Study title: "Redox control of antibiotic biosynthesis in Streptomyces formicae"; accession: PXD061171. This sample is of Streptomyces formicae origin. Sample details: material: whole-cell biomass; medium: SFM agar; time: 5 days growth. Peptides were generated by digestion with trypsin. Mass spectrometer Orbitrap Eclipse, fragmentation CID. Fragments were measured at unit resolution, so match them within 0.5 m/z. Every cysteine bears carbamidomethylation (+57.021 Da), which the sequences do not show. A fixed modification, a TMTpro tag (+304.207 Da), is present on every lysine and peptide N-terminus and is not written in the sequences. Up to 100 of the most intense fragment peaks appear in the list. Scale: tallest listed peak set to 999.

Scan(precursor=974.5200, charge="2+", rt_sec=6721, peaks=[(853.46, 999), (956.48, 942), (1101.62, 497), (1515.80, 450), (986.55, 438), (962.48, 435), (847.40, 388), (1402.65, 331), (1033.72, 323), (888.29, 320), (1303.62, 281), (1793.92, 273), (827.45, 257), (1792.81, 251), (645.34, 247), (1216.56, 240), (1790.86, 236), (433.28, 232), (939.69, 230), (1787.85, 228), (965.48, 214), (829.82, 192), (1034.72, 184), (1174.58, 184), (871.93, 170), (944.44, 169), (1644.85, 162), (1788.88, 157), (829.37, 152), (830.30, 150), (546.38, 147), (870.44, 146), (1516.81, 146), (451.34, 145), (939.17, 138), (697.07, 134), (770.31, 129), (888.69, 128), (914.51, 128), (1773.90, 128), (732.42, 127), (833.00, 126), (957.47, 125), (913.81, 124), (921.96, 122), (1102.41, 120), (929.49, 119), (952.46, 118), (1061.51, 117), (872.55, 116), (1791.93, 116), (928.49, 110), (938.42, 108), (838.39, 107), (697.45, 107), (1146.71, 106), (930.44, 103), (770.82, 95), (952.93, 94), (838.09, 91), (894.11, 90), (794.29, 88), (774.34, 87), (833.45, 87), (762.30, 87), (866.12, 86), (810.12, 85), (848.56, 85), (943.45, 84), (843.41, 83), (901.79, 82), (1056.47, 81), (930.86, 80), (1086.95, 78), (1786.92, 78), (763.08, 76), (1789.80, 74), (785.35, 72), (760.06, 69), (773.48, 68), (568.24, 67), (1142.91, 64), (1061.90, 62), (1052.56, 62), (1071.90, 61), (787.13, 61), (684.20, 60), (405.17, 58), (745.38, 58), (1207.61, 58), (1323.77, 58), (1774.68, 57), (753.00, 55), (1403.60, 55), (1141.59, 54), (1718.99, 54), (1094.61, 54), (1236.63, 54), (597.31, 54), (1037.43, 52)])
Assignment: QLWDDVLELVEER, 0.99
Mods: only the fixed ones; Calculated monoisotopic mass: 1947.0274 Da; Bond coverage: 10 of 12; Protein: DUF262 domain-containing protein (KY5_6031, A0A291QH59); Location: 36-48; Taxon: Streptomyces formicae; Precursor neutral mass: 1947.025 Da
Fragment annotation: 405.17 = a1, 433.28 = b1 or y3, 546.38 = b2, 645.34 = y5, 732.42 = b3, 774.34 = y6, 829.37 = b4-H2O, 847.40 = b4, 848.56 = b4 M+1, 870.44 = y7-NH3, 944.44 = b5-H2O, 962.48 = b5, 965.48 = precursor-H2O++, 986.55 = y8, 1061.51 = b6, 1101.62 = y9, 1174.58 = b7, 1216.56 = y10, 1303.62 = b8, 1402.65 = y11, 1403.60 = y11 M+1, 1515.80 = y12, 1516.81 = y12 M+1, 1644.85 = b11, 1773.90 = b12